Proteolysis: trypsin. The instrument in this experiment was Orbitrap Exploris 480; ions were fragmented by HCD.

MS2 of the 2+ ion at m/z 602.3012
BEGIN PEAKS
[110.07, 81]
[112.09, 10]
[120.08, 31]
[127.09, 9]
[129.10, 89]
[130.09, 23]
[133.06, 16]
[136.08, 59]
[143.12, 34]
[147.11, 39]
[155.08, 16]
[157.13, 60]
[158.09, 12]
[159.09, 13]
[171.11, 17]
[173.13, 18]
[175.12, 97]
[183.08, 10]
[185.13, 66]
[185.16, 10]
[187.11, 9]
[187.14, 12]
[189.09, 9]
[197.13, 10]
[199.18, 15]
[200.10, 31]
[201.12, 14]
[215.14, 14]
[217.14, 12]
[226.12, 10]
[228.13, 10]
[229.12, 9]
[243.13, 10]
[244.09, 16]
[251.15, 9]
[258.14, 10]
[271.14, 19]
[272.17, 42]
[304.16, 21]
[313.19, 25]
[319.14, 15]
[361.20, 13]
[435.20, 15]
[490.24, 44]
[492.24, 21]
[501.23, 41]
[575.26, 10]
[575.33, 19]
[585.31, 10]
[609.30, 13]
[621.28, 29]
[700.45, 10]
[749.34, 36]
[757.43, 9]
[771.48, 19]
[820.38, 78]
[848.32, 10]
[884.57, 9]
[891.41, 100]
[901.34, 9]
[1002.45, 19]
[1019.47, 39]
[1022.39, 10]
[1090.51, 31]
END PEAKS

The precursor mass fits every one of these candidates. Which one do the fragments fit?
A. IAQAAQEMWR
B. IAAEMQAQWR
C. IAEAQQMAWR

A, namely IAQAAQEMWR. Totals of matched b and y ions: 11 for A, 5 for B and 5 for C.

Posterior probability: 99%
Peak assignments: 112.09 -> imm(R-17); 157.13 -> a2; 158.09 -> y1-17; 159.09 -> imm(W); 175.12 -> y1; 185.13 -> b2; 200.10 -> AQ internal; 271.14 -> AQA internal; 313.19 -> b3; 361.20 -> y2; 492.24 -> y3; 501.23 -> y8-18^2; 621.28 -> y4; 749.34 -> y5; 820.38 -> y6; 891.41 -> y7; 1002.45 -> y8-17; 1019.47 -> y8; 1090.51 -> y9